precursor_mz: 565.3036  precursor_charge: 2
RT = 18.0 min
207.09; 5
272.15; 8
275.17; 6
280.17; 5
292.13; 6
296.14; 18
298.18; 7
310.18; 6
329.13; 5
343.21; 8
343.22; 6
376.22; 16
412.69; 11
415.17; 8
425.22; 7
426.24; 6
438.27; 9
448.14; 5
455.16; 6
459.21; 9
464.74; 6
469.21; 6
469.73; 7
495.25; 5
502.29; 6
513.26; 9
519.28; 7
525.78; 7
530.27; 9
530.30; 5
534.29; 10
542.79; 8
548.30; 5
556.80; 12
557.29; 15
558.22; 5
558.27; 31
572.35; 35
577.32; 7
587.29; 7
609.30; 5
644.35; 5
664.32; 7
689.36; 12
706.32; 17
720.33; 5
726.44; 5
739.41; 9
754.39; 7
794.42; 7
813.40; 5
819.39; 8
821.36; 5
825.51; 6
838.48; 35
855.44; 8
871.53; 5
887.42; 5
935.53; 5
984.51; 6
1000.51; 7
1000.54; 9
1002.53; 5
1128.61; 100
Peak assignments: 275.17 [y2 +QK], 376.22 [y3 +T], 572.35 [y5 +PV], 935.53 [y8 +TYV], 296.14 [b2 +H(+57.02)T], 558.27 [b4 +YV], 754.39 [b6 +PV], 855.44 [b7 +T]
Proposed peptide: H(+57.02)TYVPVTQK [about even, 55%] / (+57.02)-HTYVPVTQK [less likely, 35%]
The doubt is over which residue is modified.

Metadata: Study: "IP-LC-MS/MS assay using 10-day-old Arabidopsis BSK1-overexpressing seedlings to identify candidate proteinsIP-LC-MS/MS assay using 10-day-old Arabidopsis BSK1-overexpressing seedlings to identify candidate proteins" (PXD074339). The sample derives from Arabidopsis thaliana. Recorded for this sample: material: seedlings; time: 10 days; extract: anti-GFP immunoprecipitation. Proteolysis was carried out with trypsin. How were the spectra acquired? On timsTOF Pro, using CID.